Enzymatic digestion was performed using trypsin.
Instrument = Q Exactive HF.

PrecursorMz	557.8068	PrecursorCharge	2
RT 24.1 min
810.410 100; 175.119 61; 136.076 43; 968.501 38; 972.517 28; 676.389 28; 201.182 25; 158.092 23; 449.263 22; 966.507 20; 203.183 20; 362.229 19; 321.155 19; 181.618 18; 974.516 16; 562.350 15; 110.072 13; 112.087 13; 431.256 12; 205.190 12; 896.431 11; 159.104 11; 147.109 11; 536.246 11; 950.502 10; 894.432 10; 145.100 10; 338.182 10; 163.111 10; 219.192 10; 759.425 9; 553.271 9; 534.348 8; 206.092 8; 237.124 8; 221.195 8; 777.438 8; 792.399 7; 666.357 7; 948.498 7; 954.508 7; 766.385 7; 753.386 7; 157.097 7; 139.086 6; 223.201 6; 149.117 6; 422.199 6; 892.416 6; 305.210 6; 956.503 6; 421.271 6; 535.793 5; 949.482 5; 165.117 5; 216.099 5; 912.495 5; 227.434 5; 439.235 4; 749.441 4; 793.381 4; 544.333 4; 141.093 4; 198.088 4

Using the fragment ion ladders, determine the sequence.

Precursor at m/z 557.8068 and 2+, hence neutral mass 1113.599 Da.

Start at 19.018 (water plus a proton) and follow the y series from the C-terminus:
y1 175.119: +156.101 = R
y2 338.182: +163.063 = Y
y3 439.235: +101.053 = T
y4 553.271: +114.036 = N
y5 666.357: +113.086 = L/I
y6 753.386: +87.029 = S
What remains between the final y ion and the whole peptide (MH+)? 361.22 = G with the terminal +304.21

Starting from a proton (1.007), the b series reads from the N-terminus:
b1 362.229: +361.222 = G with the terminal +304.21
b2 449.263: +87.034 = S
b3 562.350: +113.087 = L/I
b4 676.389: +114.039 = N
b5 777.438: +101.049 = T
Delta (MH+ - H2O - last b): 319.16 = a gap that fits R + Y (order open)

matched_peptide = (+304.21)-GSLNTYR; calculated_mass = 1113.609 Da. Telling L from I takes more than these masses.

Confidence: near certain
Matched peaks:
- y1, 175.119
- y2, 338.182
- y3, 439.235
- y4, 553.271
- y5, 666.357
- y6, 753.386
- b1, 362.229
- b2, 449.263
- b3, 562.350
- b4, 676.389
- b5, 777.438
- y1-NH3, 158.092
- y2-NH3, 321.155
- y3-NH3, 422.199
- y4-NH3, 536.246
- b2-H2O, 431.256
- b3-H2O, 544.333
- b5-H2O, 759.425
- a2, 421.271
- a3, 534.348
- a5, 749.441
- immonium R-NH3, 112.087
- immonium Y, 136.076
- whole tag, 305.210